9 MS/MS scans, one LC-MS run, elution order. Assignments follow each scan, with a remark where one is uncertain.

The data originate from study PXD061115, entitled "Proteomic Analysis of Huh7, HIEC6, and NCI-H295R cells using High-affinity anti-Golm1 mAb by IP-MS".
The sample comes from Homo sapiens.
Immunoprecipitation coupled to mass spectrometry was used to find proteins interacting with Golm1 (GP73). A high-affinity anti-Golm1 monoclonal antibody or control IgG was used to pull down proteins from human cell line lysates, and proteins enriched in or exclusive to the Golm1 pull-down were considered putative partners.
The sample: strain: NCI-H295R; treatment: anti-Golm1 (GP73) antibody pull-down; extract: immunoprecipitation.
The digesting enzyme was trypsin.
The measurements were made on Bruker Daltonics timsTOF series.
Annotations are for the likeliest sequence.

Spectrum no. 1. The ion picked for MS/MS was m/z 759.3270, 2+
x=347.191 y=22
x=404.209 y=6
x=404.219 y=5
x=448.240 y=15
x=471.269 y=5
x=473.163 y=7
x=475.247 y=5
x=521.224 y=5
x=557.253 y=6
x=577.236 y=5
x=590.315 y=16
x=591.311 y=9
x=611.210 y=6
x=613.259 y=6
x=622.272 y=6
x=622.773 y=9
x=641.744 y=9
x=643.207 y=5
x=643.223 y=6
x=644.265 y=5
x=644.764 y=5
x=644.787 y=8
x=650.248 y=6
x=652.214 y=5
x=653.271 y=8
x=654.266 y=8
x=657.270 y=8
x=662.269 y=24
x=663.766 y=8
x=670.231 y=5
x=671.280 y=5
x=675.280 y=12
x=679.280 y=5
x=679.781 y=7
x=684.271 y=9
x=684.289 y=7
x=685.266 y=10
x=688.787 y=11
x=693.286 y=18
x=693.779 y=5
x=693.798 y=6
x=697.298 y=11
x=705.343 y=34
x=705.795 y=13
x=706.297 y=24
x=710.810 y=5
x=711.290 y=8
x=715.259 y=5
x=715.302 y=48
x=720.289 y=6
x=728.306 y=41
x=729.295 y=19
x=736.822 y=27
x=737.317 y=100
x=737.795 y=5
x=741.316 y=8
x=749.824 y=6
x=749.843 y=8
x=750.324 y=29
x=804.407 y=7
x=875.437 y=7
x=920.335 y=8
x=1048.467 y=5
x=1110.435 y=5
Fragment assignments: 347.191: y3, 448.240: y4, 590.315: y6, 705.343: y7, 804.407: y8, 875.437: y9, 643.207: b6, 750.324: precursor-H2O 2+
Proposed sequence: GETTTEAVDAATAEK with an aluminium ion in place of three protons (+23.958 Da); the site is not settled
Match confidence: 0.40
Neutral mass: 1516.639 Da

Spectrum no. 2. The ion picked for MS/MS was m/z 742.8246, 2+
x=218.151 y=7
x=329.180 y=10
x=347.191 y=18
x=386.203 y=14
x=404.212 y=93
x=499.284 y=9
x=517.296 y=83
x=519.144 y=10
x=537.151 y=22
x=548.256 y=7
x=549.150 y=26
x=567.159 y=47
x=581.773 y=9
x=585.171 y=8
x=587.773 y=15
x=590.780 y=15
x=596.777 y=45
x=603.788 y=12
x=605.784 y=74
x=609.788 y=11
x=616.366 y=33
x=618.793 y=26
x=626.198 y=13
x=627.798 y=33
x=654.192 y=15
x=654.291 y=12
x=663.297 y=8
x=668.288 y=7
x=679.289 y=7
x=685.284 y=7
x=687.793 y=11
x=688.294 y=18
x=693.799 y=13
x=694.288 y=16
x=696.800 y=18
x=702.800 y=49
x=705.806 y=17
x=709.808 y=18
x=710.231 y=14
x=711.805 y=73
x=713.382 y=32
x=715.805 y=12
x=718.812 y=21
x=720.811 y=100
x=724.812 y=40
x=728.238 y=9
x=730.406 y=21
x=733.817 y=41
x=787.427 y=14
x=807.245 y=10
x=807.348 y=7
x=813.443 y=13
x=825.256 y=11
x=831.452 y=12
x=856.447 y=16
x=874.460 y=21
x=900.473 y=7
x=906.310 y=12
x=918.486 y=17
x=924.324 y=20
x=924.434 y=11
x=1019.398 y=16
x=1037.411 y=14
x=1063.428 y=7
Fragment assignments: 218.151: y2, 347.191: y3, 404.212: y4, 517.296: y5, 616.366: y6, 730.406: y7, 831.452: y8, 918.486: y9, 567.159: b5, 654.192: b6, 329.180: y3-H2O, 386.203: y4-H2O, 499.284: y5-H2O, 713.382: y7-NH3, 813.443: y8-H2O, 900.473: y9-H2O, 549.150: b5-H2O, 1063.428: b10-H2O, 626.198: a6, 733.817: precursor-H2O 2+
Proposed sequence: DDPSQSTNVLGEAK with an aluminium ion in place of three protons (+23.958 Da); the site is not settled
Match confidence: 0.90
Species: Staphylococcus aureus; Neutral mass: 1483.635 Da

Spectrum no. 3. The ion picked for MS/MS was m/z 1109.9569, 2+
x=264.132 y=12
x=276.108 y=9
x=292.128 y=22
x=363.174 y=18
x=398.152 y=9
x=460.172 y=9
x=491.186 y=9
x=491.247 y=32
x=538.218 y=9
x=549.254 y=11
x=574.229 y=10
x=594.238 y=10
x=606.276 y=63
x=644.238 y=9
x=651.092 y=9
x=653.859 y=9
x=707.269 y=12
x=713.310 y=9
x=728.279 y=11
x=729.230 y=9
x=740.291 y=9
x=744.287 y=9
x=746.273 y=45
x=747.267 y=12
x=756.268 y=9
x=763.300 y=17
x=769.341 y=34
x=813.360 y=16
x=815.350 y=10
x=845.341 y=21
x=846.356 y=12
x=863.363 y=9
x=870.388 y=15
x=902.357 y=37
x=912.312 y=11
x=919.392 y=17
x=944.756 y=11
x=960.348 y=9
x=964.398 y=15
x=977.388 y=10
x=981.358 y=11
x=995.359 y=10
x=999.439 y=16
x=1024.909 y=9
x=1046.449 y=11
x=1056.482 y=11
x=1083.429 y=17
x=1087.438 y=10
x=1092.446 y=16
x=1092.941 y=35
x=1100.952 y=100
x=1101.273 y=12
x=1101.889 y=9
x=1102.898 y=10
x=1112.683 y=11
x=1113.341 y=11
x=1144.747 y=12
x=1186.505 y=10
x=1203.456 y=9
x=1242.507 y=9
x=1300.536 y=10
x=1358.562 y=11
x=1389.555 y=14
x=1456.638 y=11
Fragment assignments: 491.247: y4, 606.276: y5, 769.341: y6, 870.388: y7, 1056.482: y8, 1242.507: y10, 1456.638: y12, 964.398: y17 2+, 292.128: b2, 763.300: b7, 977.388: b9, 863.363: y15-NH3 2+, 574.229: b5-H2O, 746.273: b7-NH3, 845.341: b8-NH3, 264.132: a2, 1100.952: precursor-H2O 2+
Proposed sequence: QYANDNGVDGEWTYDD(cam)ATK
Match confidence: 0.35
Neutral mass: 2217.899 Da

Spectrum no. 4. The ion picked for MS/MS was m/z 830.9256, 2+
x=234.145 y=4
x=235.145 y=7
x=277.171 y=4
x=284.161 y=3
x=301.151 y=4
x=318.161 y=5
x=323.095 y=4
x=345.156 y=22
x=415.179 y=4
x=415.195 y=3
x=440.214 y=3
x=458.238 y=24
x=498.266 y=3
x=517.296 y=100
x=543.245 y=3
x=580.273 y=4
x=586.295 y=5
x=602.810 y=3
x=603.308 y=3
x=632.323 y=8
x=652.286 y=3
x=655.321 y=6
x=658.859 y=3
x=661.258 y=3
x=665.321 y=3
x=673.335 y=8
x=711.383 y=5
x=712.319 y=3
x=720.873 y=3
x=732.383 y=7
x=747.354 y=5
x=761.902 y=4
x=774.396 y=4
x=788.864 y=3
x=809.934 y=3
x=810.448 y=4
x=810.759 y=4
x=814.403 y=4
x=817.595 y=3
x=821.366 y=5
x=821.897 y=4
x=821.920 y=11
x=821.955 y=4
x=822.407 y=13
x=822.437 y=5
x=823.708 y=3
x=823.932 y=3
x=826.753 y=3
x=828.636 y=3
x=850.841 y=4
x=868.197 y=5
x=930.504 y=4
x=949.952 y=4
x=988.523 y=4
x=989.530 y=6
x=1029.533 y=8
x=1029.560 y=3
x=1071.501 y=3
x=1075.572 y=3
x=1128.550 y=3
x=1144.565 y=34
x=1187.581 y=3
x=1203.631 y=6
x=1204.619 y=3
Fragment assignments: 234.145: y2, 517.296: y5, 632.323: y6, 747.354: y7, 988.523: y9, 1075.572: y10, 1203.631: y11, 658.859: y12 2+, 732.383: y13 2+, 345.156: b3, 458.238: b4, 586.295: b5, 673.335: b6, 1029.533: b9, 1144.565: b10, 655.321: b6-H2O, 821.920: precursor-H2O 2+, 822.407: precursor-NH3 2+, 284.161: int(PSV)
Proposed sequence: (+26)-NGFIQSLKDDPSVSK
Match confidence: 0.90
Matched intensity: 62%; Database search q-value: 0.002; Species: Staphylococcus aureus; Neutral mass: 1659.837 Da; Residues the ladder does not order: N1-G2, L7-K8, P11-V13, S14-K15

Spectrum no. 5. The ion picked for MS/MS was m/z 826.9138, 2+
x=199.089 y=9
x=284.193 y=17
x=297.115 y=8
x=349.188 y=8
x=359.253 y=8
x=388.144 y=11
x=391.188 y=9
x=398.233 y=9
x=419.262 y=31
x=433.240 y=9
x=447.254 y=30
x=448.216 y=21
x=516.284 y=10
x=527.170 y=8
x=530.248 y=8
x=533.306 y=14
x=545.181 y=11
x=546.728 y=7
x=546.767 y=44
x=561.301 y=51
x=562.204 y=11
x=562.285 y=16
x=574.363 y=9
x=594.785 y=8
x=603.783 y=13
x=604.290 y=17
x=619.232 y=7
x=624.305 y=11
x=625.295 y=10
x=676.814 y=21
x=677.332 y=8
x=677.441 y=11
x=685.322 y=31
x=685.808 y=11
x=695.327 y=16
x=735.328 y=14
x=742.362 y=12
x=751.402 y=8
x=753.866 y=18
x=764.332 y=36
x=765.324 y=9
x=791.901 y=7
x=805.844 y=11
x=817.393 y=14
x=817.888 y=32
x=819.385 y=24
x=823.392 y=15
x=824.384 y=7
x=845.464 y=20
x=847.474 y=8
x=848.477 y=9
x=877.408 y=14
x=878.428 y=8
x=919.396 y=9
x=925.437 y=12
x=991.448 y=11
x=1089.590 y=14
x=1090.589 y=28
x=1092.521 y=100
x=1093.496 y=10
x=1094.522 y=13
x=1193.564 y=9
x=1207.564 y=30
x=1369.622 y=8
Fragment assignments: no assignments
Proposed sequence: not identified
Neutral mass: 1651.813 Da

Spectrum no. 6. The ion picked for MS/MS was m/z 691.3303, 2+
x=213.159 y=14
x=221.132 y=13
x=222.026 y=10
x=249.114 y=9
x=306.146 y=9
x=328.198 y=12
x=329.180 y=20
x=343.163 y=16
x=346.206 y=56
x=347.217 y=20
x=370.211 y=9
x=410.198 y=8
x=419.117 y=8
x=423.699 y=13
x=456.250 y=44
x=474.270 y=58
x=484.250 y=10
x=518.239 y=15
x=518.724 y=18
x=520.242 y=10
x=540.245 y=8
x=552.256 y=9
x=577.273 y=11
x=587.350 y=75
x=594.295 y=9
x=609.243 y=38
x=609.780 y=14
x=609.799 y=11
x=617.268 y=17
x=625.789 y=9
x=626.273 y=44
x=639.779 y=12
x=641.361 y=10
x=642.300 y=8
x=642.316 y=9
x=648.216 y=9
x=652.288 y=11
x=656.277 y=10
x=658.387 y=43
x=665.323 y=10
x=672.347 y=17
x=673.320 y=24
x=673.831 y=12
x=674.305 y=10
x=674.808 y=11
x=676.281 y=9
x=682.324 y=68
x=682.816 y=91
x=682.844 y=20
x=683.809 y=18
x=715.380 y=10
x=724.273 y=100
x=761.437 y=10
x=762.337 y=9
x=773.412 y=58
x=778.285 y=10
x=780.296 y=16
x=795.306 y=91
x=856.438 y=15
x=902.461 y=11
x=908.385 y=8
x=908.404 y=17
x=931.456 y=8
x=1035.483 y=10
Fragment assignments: 346.206: y3, 474.270: y4, 587.350: y5, 658.387: y6, 773.412: y7, 902.461: y8, 609.243: b5, 724.273: b6, 795.306: b7, 908.385: b8, 328.198: y3-H2O, 329.180: y3-NH3, 641.361: y6-NH3, 625.789: y11-H2O 2+, 626.273: y11-NH3 2+, 778.285: b7-NH3, 682.324: precursor-H2O 2+, 682.816: precursor-NH3 2+
Proposed sequence: LNDLEDALQQAK with an aluminium ion in place of three protons (+23.958 Da); the site is not settled
Match confidence: 0.90
Species: Homo sapiens; Neutral mass: 1380.646 Da

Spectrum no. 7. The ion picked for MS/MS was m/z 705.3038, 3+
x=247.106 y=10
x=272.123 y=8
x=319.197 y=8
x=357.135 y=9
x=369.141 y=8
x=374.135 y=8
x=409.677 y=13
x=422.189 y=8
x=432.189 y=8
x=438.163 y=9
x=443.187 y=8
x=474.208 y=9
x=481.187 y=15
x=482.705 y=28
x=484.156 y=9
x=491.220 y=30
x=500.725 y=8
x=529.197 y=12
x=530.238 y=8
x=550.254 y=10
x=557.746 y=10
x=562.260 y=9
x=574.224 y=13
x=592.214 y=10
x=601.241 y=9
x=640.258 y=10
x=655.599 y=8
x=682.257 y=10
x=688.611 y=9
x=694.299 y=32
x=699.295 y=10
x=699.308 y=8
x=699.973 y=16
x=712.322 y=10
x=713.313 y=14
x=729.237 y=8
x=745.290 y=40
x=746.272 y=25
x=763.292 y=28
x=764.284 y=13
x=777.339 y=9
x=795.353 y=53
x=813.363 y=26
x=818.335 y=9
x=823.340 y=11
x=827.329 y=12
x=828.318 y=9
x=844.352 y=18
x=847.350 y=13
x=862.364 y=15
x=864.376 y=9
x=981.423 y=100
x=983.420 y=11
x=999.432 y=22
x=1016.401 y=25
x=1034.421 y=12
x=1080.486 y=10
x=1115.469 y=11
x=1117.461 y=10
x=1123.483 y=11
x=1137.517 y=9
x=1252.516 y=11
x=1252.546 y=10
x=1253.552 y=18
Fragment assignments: no assignments
Proposed sequence: unassigned
Neutral mass: 2112.890 Da

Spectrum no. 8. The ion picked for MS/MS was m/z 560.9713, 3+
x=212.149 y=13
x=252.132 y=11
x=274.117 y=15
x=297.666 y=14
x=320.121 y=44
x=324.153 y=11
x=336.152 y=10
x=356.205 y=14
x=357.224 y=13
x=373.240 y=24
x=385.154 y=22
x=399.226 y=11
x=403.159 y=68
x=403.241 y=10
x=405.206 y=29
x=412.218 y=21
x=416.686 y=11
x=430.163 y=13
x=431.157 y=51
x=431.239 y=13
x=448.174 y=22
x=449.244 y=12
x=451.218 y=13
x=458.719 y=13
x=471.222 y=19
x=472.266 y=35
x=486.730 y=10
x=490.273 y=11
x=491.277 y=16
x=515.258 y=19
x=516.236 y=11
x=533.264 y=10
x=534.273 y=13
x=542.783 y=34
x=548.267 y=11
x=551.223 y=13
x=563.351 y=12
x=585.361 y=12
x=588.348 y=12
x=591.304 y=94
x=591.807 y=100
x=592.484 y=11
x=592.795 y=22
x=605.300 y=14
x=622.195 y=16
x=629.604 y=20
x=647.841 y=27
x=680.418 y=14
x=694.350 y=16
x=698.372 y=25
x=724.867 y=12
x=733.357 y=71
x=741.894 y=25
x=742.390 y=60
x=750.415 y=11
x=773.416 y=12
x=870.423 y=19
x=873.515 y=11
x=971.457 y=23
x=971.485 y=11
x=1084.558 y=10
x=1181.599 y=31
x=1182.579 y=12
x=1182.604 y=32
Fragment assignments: 490.273: y3, 605.300: y4, 733.357: y5, 870.423: y6, 971.457: y7, 1084.558: y8, 542.783: y8 2+, 1181.599: y9, 591.304: y9 2+, 647.841: y10 2+, 698.372: y11 2+, 741.894: y12 2+, 472.266: y3-H2O, 534.273: y8-NH3 2+, 591.807: y9 2+ iso1, 1182.604: y9 iso1
Proposed sequence: VVSTLPITHQDW(ox)LR
Match confidence: 0.70
Neutral mass: 1679.892 Da

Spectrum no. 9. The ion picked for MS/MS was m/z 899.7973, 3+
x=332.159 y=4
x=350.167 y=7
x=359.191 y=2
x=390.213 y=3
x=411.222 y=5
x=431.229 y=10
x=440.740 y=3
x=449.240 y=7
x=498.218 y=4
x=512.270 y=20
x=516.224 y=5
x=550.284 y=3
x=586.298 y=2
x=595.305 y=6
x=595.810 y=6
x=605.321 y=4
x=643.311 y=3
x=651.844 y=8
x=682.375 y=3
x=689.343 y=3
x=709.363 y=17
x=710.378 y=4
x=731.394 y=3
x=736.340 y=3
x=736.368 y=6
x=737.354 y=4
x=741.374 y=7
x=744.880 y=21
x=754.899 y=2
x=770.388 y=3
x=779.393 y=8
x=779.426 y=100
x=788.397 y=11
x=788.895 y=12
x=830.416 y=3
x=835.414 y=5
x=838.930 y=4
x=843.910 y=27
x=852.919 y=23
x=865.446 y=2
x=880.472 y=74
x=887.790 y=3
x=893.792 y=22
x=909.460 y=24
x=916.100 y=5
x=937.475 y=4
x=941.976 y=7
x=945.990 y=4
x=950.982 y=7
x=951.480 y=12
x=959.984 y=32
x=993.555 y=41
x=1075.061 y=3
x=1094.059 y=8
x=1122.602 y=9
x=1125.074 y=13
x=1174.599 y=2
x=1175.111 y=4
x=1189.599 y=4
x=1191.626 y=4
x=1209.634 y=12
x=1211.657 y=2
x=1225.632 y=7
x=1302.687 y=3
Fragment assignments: 411.222: y3, 512.270: y4, 682.375: y6, 779.426: y7, 390.213: y7 2+, 880.472: y8, 440.740: y8 2+, 993.555: y9, 1122.602: y10, 1209.634: y11, 605.321: y11 2+, 754.899: y14 2+, 945.990: y17 2+, 1125.074: y20 2+, 1174.599: y21 2+, 350.167: b3, 449.240: b4, 550.284: b5, 1189.599: b10, 595.305: b10 2+, 1302.687: b11, 651.844: b11 2+, 709.363: b12 2+, 744.880: b13 2+, 788.397: b14 2+, 852.919: b15 2+, 909.460: b16 2+, 959.984: b17 2+, 1191.626: y11-H2O, 689.343: y13-H2O 2+, 937.475: y17-NH3 2+, 332.159: b3-H2O, 431.229: b4-H2O, 586.298: b10-H2O 2+, 736.368: b13-NH3 2+, 779.393: b14-H2O 2+, 843.910: b15-H2O 2+, 950.982: b17-H2O 2+, 951.480: b17-NH3 2+, 893.792: precursor-H2O 3+, 359.191: int(TEK), 595.810: b10 2+ iso1, 788.895: b14 2+ iso1
Proposed sequence: TFTVTEKPE(cam)VIDASELTPAVTTYK
Match confidence: 0.35
Runners-up: TFTVTE(cam)KPEVIDASELTPAVTTYK, 0.30
The doubt is over which residue is modified.
Neutral mass: 2696.370 Da